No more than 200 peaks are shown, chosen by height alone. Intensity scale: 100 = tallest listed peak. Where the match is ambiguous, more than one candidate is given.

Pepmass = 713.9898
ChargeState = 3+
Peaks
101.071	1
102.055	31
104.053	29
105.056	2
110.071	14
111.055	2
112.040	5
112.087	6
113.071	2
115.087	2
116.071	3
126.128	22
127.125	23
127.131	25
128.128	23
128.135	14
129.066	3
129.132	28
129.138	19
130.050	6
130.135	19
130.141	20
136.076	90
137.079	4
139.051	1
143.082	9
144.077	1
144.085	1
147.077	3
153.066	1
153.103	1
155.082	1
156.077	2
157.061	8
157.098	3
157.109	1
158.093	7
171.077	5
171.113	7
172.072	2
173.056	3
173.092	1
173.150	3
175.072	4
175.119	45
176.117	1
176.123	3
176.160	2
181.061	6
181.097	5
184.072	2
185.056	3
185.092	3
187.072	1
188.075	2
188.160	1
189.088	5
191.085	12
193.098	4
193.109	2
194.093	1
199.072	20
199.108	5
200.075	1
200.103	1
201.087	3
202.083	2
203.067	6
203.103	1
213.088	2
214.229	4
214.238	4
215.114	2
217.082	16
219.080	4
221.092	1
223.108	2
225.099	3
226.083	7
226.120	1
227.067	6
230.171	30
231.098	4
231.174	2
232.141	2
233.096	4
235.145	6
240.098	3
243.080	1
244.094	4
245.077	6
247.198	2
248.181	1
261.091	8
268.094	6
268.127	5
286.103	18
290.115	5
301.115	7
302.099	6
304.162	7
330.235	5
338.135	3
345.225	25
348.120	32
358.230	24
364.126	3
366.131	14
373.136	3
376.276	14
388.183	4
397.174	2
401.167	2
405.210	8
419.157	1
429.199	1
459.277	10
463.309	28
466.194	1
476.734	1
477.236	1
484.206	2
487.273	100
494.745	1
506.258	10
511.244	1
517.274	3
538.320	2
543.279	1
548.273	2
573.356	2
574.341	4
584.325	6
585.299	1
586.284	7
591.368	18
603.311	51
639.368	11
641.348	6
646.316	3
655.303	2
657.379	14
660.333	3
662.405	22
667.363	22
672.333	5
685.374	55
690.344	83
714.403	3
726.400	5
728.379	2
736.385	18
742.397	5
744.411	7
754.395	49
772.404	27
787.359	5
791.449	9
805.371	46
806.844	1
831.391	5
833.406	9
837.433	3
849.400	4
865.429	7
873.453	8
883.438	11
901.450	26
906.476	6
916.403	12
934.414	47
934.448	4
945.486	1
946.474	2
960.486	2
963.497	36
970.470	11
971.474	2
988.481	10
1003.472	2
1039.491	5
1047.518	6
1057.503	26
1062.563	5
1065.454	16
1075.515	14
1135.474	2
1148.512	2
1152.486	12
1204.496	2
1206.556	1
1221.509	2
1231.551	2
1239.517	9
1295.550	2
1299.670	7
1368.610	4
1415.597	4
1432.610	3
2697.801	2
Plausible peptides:
1. (tmt)-QEPTSESSMEDSPTTER (near certain, 99%)
PTMs: a TMT 6/10/11-plex tag on the N-terminus
Elemental formula: C82[13C]4H139N22[15N]O38S
Precursor error: -0.0 ppm
Share of listed intensity explained: 66%
Cleavages seen: 16 of 16
Source protein: TATA-binding protein-associated factor 172 (BTAF1, O14981)
Position in protein: 84-100
Organism: Homo sapiens
Neutral mass: 2138.948 Da
Peak labels: Imm-Q at 101.071, Imm-E at 102.055, Imm-M at 104.053, Imm-M isotope at 105.056, Imm-R-NH3 at 112.087, reporter ion at 126.128, reporter ion at 127.125, reporter ion at 127.131, reporter ion at 128.128, reporter ion at 128.135, reporter ion at 129.132, reporter ion at 129.138, reporter ion at 130.135, reporter ion at 130.141, int SS-CO at 147.077, int SS-H2O at 157.061, int SP-CO at 157.098, y1-H2O at 157.109, y1-NH3 at 158.093, int TS-H2O at 171.077, int PT-CO at 171.113, int SS at 175.072, y1 at 175.119, y1 isotope at 176.123, int PT-H2O at 181.097, int DS-H2O at 185.056, int SP at 185.092, int TS at 189.088, int SM-CO at 191.085, int SE-H2O at 199.072, int PT at 199.108, int SE-H2O isotope at 200.075, int DS at 203.067, int TT at 203.103, int TE-H2O at 213.088, int SE at 217.082, int SM at 219.080, int ED-H2O at 227.067, whole tag at 230.171, int TE at 231.098, whole tag isotope at 231.174, int ME-CO at 233.096, int ME-H2O at 243.080, int ED at 245.077, int ME at 261.091, y2 at 304.162, a1 at 330.235, b1 at 358.230, y3-NH3 at 388.183, int DSPT at 401.167, y3 at 405.210, int PTTE at 429.199, a2 at 459.277, b2 at 487.273, y4 at 506.258, b3 at 584.325, y5-H2O at 585.299, y5-NH3 at 586.284, y5 at 603.311, a4 at 657.379, b4-H2O at 667.363, y6-H2O at 672.333, b4 at 685.374, y6 at 690.344, a5 at 744.411, b5-H2O at 754.395, b5 at 772.404, y7-H2O at 787.359, y7 at 805.371, a6 at 873.453, b6-H2O at 883.438, b6 at 901.450, y8-H2O at 916.403, y8 at 934.414, a7 at 960.486, b7-H2O at 970.470, b7-H2O isotope at 971.474, b7 at 988.481, a8 at 1047.518, b8-H2O at 1057.503, y9 at 1065.454, b8 at 1075.515, y10 at 1152.486, b9 at 1206.556, y11-H2O at 1221.509, y11 at 1239.517, b11-H2O at 1432.610

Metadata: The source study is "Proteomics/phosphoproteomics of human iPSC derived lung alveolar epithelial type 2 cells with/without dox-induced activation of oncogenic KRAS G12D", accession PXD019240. The material is from Homo sapiens. Conditions of this sample: strain: iPSC line with NKX2-1 GFP and SFTPC tdTomato reporters; material: iPSC-derived alveolar epithelial type 2 cells; genotype: doxycycline-inducible KRAS G12D in AAVS1; extract: whole proteome; tmt mix: doxycycline vs vehicle. Protease used: trypsin. These spectra were measured on Q Exactive HF-X. Fragments with a clear isotope pattern were recalculated as singly charged ions.